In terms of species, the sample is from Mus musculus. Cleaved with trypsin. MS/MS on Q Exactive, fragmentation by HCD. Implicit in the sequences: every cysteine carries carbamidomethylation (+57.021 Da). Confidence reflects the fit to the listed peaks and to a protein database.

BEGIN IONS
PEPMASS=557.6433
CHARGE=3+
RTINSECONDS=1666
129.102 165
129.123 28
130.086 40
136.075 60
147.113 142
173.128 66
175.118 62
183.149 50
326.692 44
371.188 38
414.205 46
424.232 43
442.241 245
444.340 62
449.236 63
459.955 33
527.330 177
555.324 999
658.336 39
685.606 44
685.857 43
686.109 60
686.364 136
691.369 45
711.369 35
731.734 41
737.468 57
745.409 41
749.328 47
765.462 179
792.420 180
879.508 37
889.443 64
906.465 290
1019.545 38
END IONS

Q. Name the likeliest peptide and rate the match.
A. RPTSLPLNTK(gg)NSTK
Estimated probability: 0.99

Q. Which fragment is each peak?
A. 147.11 is y1; 449.24 is y4; 691.37 is y5; 792.42 is y6; 906.47 is y7; 1019.55 is y8; 442.24 is b4; 555.32 is b5; 326.69 is b6^2; 765.46 is b7; 879.51 is b8; 129.10 is y1-H2O; 130.09 is y1-NH3; 889.44 is y7-NH3; 424.23 is b4-H2O; 527.33 is a5; 737.47 is a7

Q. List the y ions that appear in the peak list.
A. y1, y4, y5, y6, y7 and y8.

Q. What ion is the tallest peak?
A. Identity of m/z 555.324: b5 - the first 5 residues (RPTSL), charge 1+.